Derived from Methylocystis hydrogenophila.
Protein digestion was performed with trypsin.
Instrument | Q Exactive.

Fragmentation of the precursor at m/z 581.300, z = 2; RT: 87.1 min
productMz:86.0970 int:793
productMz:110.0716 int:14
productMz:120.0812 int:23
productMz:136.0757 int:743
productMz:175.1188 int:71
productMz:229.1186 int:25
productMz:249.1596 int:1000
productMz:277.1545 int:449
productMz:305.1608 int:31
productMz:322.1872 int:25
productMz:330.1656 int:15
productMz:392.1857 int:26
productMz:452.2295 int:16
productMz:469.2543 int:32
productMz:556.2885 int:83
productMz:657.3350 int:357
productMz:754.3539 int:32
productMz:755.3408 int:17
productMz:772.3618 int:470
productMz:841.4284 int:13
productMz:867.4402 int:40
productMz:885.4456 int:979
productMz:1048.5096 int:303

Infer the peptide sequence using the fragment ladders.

For precursor m/z 581.300 and charge 2+: neutral mass 1160.585 Da.

y ions in order from the C-terminus, measured from water plus a proton (19.018):
y1 175.1188: +156.1010 = R
y2 322.1872: +147.0684 = F
y3 469.2543: +147.0671 = F
y4 556.2885: +87.0342 = S
y5 657.3350: +101.0465 = T
y6 772.3618: +115.0268 = D
y7 885.4456: +113.0838 = L/I
y8 1048.5096: +163.0640 = Y
Gap between the last y ion and the whole peptide (MH+): 113.08 = L/I

IYLDTSFFR, calculated mass 1160.587 Da, is the peptide that was matched. The ladders do not distinguish L from I.

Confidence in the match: almost certain, 99%
Identified fragments: Imm-L/I (86.0970) | Imm-F (120.0812) | Imm-Y (136.0757) | y1 (175.1188) | LD internal (229.1186) | a2 (249.1596) | b2 (277.1545) | y2-17 (305.1608) | y2 (322.1872) | LDT internal (330.1656) | y3-17 (452.2295) | y3 (469.2543) | y4 (556.2885) | y5 (657.3350) | y6-18 (754.3539) | y6-17 (755.3408) | y6 (772.3618) | y7-18 (867.4402) | y7 (885.4456) | y8 (1048.5096)